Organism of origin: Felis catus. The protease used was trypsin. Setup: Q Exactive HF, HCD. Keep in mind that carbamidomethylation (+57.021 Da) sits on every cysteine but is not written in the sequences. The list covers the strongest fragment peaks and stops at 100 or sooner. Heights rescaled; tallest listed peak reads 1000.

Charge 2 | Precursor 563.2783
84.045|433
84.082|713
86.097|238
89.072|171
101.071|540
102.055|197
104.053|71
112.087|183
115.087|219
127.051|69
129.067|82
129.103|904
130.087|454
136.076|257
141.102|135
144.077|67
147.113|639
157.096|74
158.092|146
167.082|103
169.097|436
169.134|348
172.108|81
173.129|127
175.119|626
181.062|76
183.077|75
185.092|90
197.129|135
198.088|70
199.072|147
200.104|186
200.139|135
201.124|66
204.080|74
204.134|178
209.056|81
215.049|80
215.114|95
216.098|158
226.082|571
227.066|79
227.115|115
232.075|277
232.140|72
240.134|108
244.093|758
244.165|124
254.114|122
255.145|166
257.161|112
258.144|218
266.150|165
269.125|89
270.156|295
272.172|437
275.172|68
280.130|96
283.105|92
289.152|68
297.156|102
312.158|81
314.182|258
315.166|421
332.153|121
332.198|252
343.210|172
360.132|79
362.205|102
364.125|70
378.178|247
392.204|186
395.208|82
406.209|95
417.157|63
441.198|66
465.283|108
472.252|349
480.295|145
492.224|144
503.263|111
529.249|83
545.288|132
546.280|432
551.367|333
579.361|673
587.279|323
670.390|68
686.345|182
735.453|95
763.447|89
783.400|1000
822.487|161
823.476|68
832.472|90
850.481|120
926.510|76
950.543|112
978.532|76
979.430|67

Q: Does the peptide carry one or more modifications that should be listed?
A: No reportable modification.

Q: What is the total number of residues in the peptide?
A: 10 amino acid residues.

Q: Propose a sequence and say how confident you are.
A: ENVPVDEAPR (prob. 99%)

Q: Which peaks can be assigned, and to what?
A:
m/z 84.045: imm(E-H2O)
m/z 102.055: a1
m/z 112.087: imm(R-NH3)
m/z 158.092: y1-NH3
m/z 175.119: y1
m/z 216.098: a2
m/z 226.082: b2-H2O
m/z 227.066: b2-NH3
m/z 244.093: b2
m/z 255.145: y2-NH3
m/z 272.172: y2
m/z 312.158: int(PVD)
m/z 315.166: a3
m/z 343.210: y3
m/z 392.204: y7^2
m/z 441.198: int(PVDE)
m/z 472.252: y4
m/z 587.279: y5
m/z 686.345: y6
m/z 783.400: y7

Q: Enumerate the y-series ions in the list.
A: y1, y2, y3, y4, y5, y6 and y7.

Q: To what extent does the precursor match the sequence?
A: The deviation from the calculated m/z of 563.2804 is -3.7 ppm.

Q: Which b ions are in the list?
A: b2.